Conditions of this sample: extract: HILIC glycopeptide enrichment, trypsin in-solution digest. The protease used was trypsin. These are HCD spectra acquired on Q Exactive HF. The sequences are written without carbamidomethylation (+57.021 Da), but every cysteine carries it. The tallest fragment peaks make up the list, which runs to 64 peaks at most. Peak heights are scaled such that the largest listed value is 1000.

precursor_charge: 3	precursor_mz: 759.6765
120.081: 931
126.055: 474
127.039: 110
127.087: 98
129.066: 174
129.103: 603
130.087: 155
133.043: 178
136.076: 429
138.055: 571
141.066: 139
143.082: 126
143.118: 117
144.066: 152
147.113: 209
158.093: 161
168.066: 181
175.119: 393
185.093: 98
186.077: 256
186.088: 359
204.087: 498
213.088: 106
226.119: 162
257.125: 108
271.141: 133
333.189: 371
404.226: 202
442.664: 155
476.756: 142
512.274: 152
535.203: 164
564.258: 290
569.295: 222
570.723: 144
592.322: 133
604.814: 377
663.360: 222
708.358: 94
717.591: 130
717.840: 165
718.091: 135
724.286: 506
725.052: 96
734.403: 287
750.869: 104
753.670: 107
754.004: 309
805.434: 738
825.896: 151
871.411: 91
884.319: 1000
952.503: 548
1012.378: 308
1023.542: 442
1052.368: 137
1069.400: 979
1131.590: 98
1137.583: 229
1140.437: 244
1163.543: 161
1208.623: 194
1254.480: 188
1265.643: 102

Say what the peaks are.
| m/z | ion |
|---|---|
| 884.319 | y7 |
| 1069.400 | y9 |
| 120.081 | immonium F |
| 805.434 | b9 |
| 952.503 | b10 |
| 724.286 | y6 |
| 1023.542 | b11 |
| 175.119 | y1 |
| 604.814 | b13^2 |
| 333.189 | y3 |
| 186.088 | internal AN |
| 754.004 | precursor-17^3 |
| 1012.378 | y8 |
| 564.258 | y5 |
| 734.403 | b8 |
| 1140.437 | y10 |
| 1137.583 | b12 |
| 663.360 | b7 |
| 569.295 | b12^2 |
| 404.226 | y4 |
| 1208.623 | b13 |
| 1254.480 | y11 |
| 133.043 | immonium C(cam) |
| 129.066 | internal AG |
| 535.203 | y9^2 |
| 158.093 | y1-17 |
| 442.664 | y7^2 |
| 512.274 | b11^2 |
| 570.723 | y10^2 |
| 476.756 | b10^2 |
| 1052.368 | y9-17 |
| 271.141 | b3 |
| 592.322 | b6 |
| 143.082 | b2 |
| 257.125 | internal ANA |
| 753.670 | precursor-18^3 |
| 1265.643 | b14 |

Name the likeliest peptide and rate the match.
AAQIAHAAAFANAGQCCCAGTR
Reliability: confident, 99%

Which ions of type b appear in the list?
b2, b3, b6, b7, b8, b9, b10, b11, b12, b13 and b14.